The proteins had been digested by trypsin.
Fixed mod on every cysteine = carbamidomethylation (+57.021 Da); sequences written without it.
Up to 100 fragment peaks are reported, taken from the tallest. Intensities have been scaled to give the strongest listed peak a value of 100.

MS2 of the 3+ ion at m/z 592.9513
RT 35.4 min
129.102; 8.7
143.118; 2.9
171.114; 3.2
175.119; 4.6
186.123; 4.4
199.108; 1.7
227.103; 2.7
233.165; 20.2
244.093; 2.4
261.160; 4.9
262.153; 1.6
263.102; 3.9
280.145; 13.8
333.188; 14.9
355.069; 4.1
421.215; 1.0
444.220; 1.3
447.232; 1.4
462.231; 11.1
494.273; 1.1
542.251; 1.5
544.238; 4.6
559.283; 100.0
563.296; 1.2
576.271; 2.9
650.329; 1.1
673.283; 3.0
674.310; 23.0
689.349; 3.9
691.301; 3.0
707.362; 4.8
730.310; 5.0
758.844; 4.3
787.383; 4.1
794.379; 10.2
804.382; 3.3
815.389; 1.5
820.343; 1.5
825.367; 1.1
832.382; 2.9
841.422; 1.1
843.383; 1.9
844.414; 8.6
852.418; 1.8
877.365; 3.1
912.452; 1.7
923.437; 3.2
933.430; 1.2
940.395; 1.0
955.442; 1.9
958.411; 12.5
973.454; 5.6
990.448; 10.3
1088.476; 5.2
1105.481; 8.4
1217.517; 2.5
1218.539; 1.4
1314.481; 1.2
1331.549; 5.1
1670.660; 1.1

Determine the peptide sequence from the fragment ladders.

With m/z 592.9513 and charge 3+, the precursor has a neutral mass of 1775.832 Da.

y ions read from the C-terminal end; the starting point is water plus a proton (19.018):
y1 175.119: +156.101 = R
y2 262.153: +87.034 = S
y3 333.188: +71.035 = A
y4 462.231: +129.043 = E
y5 559.283: +97.052 = P
y6 674.310: +115.027 = D
y7 787.383: +113.073 = L/I
y8 844.414: +57.031 = G
y9 973.454: +129.040 = E
y10 1088.476: +115.022 = D
y11 1217.517: +129.041 = E
y12 1331.549: +114.032 = N
Last y ion to whole peptide (MH+): 445.29 = a gap of unknown composition

Beginning at a proton (1.007), read the b ions from the N-terminus:
b2 261.160: +260.153 = possibly F + L/I
b? 804.382: +543.222 = a gap of unknown composition
b? 933.430: +129.048 = E
b? 990.448: +57.018 = G

The complement of y 1331.549 lies 185.14 from b 261.160: a gap of unknown composition

That gives <gap 260.153><gap 185.14>NEDEGLDPEASR; these steps do not settle the rest. Each L may be isoleucine.

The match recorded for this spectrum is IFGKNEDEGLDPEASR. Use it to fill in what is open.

IF accounts for the 260.153 gap (calc. 260.152).
GK accounts for the 185.14 gap (calc. 185.116).
Total: 1775.833 Da calculated, 1775.832 Da from the precursor.

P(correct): 99%
Interpreted peaks: [(175.119, "y1"), (262.153, "y2"), (333.188, "y3"), (462.231, "y4"), (559.283, "y5"), (280.145, "y5++"), (674.310, "y6"), (787.383, "y7"), (844.414, "y8"), (973.454, "y9"), (1088.476, "y10"), (1217.517, "y11"), (1331.549, "y12"), (758.844, "y14++"), (832.382, "y15++"), (261.160, "b2"), (804.382, "b7"), (933.430, "b8"), (990.448, "b9"), (444.220, "y4-H2O"), (542.251, "y5-NH3"), (955.442, "y9-H2O"), (233.165, "a2"), (143.118, "internal GL-CO"), (171.114, "internal GL"), (186.123, "internal GK"), (199.108, "internal PE-CO"), (227.103, "internal PE"), (244.093, "internal NE"), (447.232, "internal FGKN")]